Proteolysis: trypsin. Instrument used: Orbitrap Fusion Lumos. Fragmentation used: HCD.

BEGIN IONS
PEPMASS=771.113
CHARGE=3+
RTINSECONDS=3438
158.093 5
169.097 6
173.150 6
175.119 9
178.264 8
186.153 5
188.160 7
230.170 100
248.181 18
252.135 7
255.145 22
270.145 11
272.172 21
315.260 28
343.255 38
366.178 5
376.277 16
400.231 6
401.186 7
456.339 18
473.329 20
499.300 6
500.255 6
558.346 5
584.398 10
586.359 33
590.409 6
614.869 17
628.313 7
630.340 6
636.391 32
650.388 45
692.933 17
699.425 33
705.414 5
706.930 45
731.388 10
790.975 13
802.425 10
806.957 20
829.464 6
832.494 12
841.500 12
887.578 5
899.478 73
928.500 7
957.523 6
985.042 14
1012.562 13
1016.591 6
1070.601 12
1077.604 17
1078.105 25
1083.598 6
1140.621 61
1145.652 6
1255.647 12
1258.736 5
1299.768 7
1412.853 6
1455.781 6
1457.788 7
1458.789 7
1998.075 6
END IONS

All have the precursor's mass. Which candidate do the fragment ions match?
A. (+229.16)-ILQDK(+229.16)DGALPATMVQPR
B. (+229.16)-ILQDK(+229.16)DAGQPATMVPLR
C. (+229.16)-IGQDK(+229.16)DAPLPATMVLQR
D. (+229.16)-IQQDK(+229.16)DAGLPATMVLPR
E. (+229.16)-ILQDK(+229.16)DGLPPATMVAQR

Candidate A, (+229.16)-ILQDK(+229.16)DGALPATMVQPR. The b and y ions that match come to 27 for A, 14 for B, 3 for C, 5 for D and 13 for E.

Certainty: high, 99%
Peaks accounted for: y1-17 158.093 | internal-PA 169.097 | y1 175.119 | cleaved tag 230.170 | internal-PAT-18 252.135 | y2-17 255.145 | internal-PAT 270.145 | y2 272.172 | a1 315.260 | b1 343.255 | y3 400.231 | internal-PATM 401.186 | b2 456.339 | y4 499.300 | internal-PATMV 500.255 | b3 584.398 | b6^2 586.359 | b7^2 614.869 | internal-PATMVQ 628.313 | y5 630.340 | b8^2 650.388 | b4 699.425 | b9^2 706.930 | y6 731.388 | b11^2 790.975 | y7 802.425 | y13^2 806.957 | b12-18^2 832.494 | b12^2 841.500 | y8 899.478 | y15^2 928.500 | y16^2 985.042 | y9 1012.562 | y10 1083.598 | y11 1140.621 | y12 1255.647 | b8 1299.768 | b9 1412.853